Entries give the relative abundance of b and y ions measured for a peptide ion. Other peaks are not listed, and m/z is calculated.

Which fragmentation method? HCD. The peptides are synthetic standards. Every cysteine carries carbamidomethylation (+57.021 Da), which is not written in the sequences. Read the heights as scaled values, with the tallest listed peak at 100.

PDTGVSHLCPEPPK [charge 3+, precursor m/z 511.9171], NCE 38
147.113=22 (y1)
171.113=6 (y3²⁺)
213.087=20 (b2)
244.166=43 (y2)
284.160=3 (y5²⁺)
314.135=5 (b3)
341.218=100 (y3)
347.661=7 (b7²⁺)
371.156=3 (b4)
404.203=2 (b8²⁺)
484.219=16 (b9²⁺)
489.247=5 (y8²⁺)
532.763=4 (y9²⁺)
567.314=13 (y5)
597.266=9 (b11²⁺)
661.332=6 (y12²⁺)
694.315=5 (b7)
694.319=5 (b13²⁺)
727.344=12 (y6)
807.400=3 (b8)
840.428=6 (y7)
967.430=4 (b9)
977.487=4 (y8)
1064.519=5 (y9)

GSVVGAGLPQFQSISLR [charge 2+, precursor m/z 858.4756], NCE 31
175.119=13 (y1)
244.129=15 (b3)
343.198=5 (b4)
375.235=8 (y3)
400.219=4 (b5)
471.256=3 (b6)
528.278=6 (b7)
538.298=17 (y9²⁺)
575.351=6 (y5)
623.351=13 (y11²⁺)
641.362=5 (b8)
703.410=4 (y6)
850.478=9 (y7)
866.473=4 (b10)
978.537=3 (y8)
1075.589=100 (y9)
1188.674=7 (y10)
1245.695=23 (y11)
1316.732=8 (y12)
1373.754=24 (y13)
1472.822=3 (y14)

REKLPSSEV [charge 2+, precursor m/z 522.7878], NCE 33
118.086=14 (y1)
247.129=6 (y2)
264.169=2 (b4²⁺)
286.151=7 (b2)
312.695=15 (b5²⁺)
334.161=8 (y3)
356.211=20 (b6²⁺)
399.727=22 (b7²⁺)
414.246=21 (b3)
421.193=3 (y4)
464.248=95 (b8²⁺)
518.246=50 (y5)
527.330=100 (b4)
624.383=10 (b5)
631.330=5 (y6)
711.415=22 (b6)
798.447=26 (b7)
927.489=23 (b8)

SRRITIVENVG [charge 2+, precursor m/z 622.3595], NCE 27
175.108=9 (y2)
289.151=4 (y3)
364.232=6 (b6²⁺)
400.242=10 (b3)
413.767=17 (b7²⁺)
418.193=4 (y4)
478.288=89 (b8²⁺)
513.326=4 (b4)
535.309=92 (b9²⁺)
584.844=100 (b10²⁺)
1000.579=7 (y9)
1069.611=7 (b9)

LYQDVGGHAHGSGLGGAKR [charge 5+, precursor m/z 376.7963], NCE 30
175.119=26 (y1)
187.629=3 (y3²⁺)
216.140=9 (y4²⁺)
244.651=31 (y5²⁺)
277.155=10 (b2)
301.193=6 (y6²⁺)
303.214=8 (y2)
313.842=7 (y10³⁺)
329.703=7 (y7²⁺)
337.521=5 (y11³⁺)
373.219=5 (y8²⁺)
374.251=5 (y3)
383.207=14 (y12³⁺)
401.730=11 (y9²⁺)
402.215=10 (y13³⁺)
405.213=4 (b3)
421.222=57 (y14³⁺)
431.272=20 (y4)
454.245=7 (y15³⁺)
470.260=21 (y10²⁺)
488.294=100 (y5)
492.587=6 (y16³⁺)
505.778=14 (y11²⁺)
520.240=11 (b4)
574.308=5 (y12²⁺)
601.378=7 (y6)
602.818=4 (y13²⁺)
631.329=37 (y14²⁺)
658.399=13 (y7)
680.863=4 (y15²⁺)
745.432=10 (y8)
802.453=17 (y9)
939.512=8 (y10)

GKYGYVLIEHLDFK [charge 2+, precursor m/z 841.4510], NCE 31
147.113=24 (y1)
186.124=100 (b2)
294.181=84 (y2)
349.187=54 (b3)
406.208=25 (b4)
409.208=34 (y3)
522.292=20 (y4)
569.272=24 (b5)
580.809=3 (b10²⁺)
637.351=3 (b11²⁺)
659.351=57 (y5)
667.361=6 (y11²⁺)
668.340=33 (b6)
694.864=16 (b12²⁺)
748.893=19 (y12²⁺)
768.398=8 (b13²⁺)
781.424=24 (b7)
788.394=53 (y6)
812.940=6 (y13²⁺)
894.508=13 (b8)
901.478=56 (y7)
1014.562=82 (y8)
1023.551=10 (b9)
1113.630=56 (y9)
1160.610=8 (b10)
1273.694=10 (b11)
1276.694=23 (y10)
1333.715=56 (y11)
1388.721=22 (b12)
1496.778=35 (y12)
1535.789=2 (b13)

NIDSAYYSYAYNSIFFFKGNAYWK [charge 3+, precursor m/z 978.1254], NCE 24
147.113=23 (y1)
228.134=48 (b2)
333.192=15 (y2)
343.161=35 (b3)
430.193=16 (b4)
892.943=19 (y14²⁺)
928.462=27 (y15²⁺)
1053.510=63 (y17²⁺)
1135.041=67 (y18²⁺)
1216.573=69 (y19²⁺)
1252.092=17 (y20²⁺)
1295.608=20 (y21²⁺)
1307.657=29 (y10)
1353.121=100 (y22²⁺)

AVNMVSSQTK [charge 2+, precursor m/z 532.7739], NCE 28
147.113=95 (y1)
171.113=44 (b2)
285.156=40 (b3)
416.196=16 (b4)
550.283=71 (y5)
649.352=80 (y6)
780.392=40 (y7)
894.435=100 (y8)

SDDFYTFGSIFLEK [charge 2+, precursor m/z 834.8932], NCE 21
147.113=9 (y1)
203.066=7 (b2)
276.155=12 (y2)
318.093=40 (b3)
389.239=12 (y3)
465.162=34 (b4)
536.308=20 (y4)
602.816=2 (y10²⁺)
628.225=33 (b5)
649.392=7 (y5)
676.350=3 (y11²⁺)
729.273=18 (b6)
733.864=3 (y12²⁺)
736.424=13 (y6)
791.377=1 (y13²⁺)
793.445=69 (y7)
876.341=9 (b7)
933.362=4 (b8)
940.514=55 (y8)
1020.395=2 (b9)
1041.562=100 (y9)
1133.479=2 (b10)
1204.625=54 (y10)
1280.547=2 (b11)
1351.693=8 (y11)
1393.631=2 (b12)
1466.720=3 (y12)
1522.674=2 (b13)

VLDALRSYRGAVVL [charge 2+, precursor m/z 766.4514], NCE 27
132.102=2 (y1)
213.160=4 (b2)
231.170=8 (y2)
328.187=2 (b3)
399.224=3 (b4)
537.806=10 (b9²⁺)
566.317=2 (b10²⁺)
567.343=2 (y10²⁺)
601.836=2 (b11²⁺)
602.862=100 (y11²⁺)
614.398=1 (y6)
651.370=8 (b12²⁺)
660.375=8 (y12²⁺)
668.409=3 (b6)
700.904=27 (b13²⁺)
755.441=1 (b7)
777.462=2 (y7)
864.494=6 (y8)
1074.605=2 (b9)

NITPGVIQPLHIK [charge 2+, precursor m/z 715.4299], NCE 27
147.113=4 (y1)
228.134=58 (b2)
260.197=3 (y2)
329.182=41 (b3)
368.229=1 (y6²⁺)
397.256=5 (y3)
502.816=1 (y9²⁺)
551.343=83 (y10²⁺)
582.325=3 (b6)
601.866=59 (y11²⁺)
607.393=20 (y5)
695.409=1 (b7)
735.451=8 (y6)
823.467=1 (b8)
848.535=19 (y7)
947.604=4 (y8)
1004.625=9 (y9)
1101.678=100 (y10)
1202.726=20 (y11)
1283.747=1 (b12)

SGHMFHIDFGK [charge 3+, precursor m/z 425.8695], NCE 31
145.061=14 (b2)
147.113=40 (y1)
204.134=82 (y2)
282.120=59 (b3)
290.160=2 (y5²⁺)
349.147=46 (b6²⁺)
351.203=100 (y3)
358.690=29 (y6²⁺)
405.689=7 (b7²⁺)
413.160=31 (b4)
432.224=12 (y7²⁺)
463.203=69 (b8²⁺)
466.230=76 (y4)
497.744=13 (y8²⁺)
536.737=3 (b9²⁺)
560.229=28 (b5)
565.248=3 (b10²⁺)
566.274=8 (y9²⁺)
579.314=50 (y5)
594.785=2 (y10²⁺)
697.287=37 (b6)
716.373=17 (y6)
810.372=2 (b7)
863.441=11 (y7)
925.398=5 (b8)
994.482=6 (y8)

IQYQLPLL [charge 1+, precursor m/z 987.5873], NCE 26
242.150=32 (b2)
245.186=1 (y2)
342.239=35 (y3)
405.213=38 (b3)
455.323=22 (y4)
533.272=79 (b4)
583.381=4 (y5)
646.356=100 (b5)
743.409=7 (b6)
746.445=5 (y6)
856.493=9 (b7)
874.503=1 (y7)